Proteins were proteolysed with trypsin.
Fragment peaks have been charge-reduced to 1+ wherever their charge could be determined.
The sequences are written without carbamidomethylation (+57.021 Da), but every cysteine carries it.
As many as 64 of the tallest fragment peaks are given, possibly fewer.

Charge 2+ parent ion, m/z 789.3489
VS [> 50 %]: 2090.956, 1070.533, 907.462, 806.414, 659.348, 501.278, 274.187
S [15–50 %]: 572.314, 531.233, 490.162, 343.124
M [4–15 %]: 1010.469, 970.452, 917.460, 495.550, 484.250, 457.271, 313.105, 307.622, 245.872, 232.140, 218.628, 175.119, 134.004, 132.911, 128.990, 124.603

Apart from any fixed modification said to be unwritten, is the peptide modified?
Yes, the peptide carries oxidation on M5.

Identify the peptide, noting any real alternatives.
ESSGM[+15.9949]YTFSAPTAGR
Certainty: 99%
Also possible: n/a

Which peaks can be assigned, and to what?
- y9, 907.462
- y10, 1070.533
- y8, 806.414
- y7, 659.348
- y5, 501.278
- y6, 572.314
- b4-H2O, 343.124
- b5-H2O, 490.162
- y2, 232.140
- y1, 175.119
- y5-NH3, 484.250

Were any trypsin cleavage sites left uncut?
No missed sites.

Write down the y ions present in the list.
y1, y2, y5, y6, y7, y8, y9 and y10.

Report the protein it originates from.
Transmembrane emp24 domain-containing protein 2 (LOC113502958, A0A7E5WIK2, Trichoplusia ni), residues 79 to 93.

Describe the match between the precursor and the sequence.
The mass error is +0.3 ppm, as the calculated m/z is 789.3487.